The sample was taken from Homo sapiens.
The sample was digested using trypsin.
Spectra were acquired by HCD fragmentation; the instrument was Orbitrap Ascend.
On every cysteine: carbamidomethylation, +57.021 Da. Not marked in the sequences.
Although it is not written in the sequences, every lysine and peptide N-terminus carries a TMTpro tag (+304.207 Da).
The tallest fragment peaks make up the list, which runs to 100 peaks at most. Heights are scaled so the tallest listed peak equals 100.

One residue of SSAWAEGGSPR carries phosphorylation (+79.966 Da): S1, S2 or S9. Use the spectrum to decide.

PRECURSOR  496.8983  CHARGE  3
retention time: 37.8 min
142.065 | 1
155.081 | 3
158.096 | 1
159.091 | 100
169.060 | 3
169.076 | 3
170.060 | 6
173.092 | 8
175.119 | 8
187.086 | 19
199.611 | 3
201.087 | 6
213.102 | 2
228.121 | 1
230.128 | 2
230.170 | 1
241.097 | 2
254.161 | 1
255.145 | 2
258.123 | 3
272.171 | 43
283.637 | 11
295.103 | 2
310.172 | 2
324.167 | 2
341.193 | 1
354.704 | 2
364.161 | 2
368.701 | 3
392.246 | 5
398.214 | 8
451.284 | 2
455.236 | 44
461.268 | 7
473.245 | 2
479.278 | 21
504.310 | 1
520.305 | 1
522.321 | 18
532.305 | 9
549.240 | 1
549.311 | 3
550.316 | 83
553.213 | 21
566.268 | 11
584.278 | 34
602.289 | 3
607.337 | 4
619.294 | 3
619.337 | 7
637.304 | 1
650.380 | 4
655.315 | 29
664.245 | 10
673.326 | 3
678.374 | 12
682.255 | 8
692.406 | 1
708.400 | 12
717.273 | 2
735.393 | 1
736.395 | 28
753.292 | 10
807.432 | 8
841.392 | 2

The site is S9, that is, SSAWAEGGS(ph)PR. S9, not S2, is consistent with b2 at 479.278, b3 at 550.316 and b4 at 736.395. The ions b2 at 479.278, b3 at 550.316 and b4 at 736.395 fit S9 and not S1.

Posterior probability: 99%
Peak identities: y1 = 175.119; y2 = 272.171; y5 = 553.213; y6 = 682.255; y7 = 753.292; b1 = 392.246; b2 = 479.278; b3 = 550.316; b4 = 736.395; b5 = 807.432; y2-H2O = 254.161; y2-NH3 = 255.145; y3-H3PO4 = 341.193; y4-H3PO4 = 398.214; y4-H3PO4²⁺ = 199.611; y5-H3PO4 = 455.236; y5-H3PO4²⁺ = 228.121; y6-H3PO4 = 584.278; y6-H2O = 664.245; y7-H3PO4 = 655.315; y8-H3PO4 = 841.392; b2-H2O = 461.268; b3-H2O = 532.305; a2 = 451.284; a3 = 522.321; a4 = 708.400; internal-AE-CO = 173.092; internal-AE = 201.087; internal-AW-CO = 230.128; internal-AW = 258.123; imm(W) = 159.091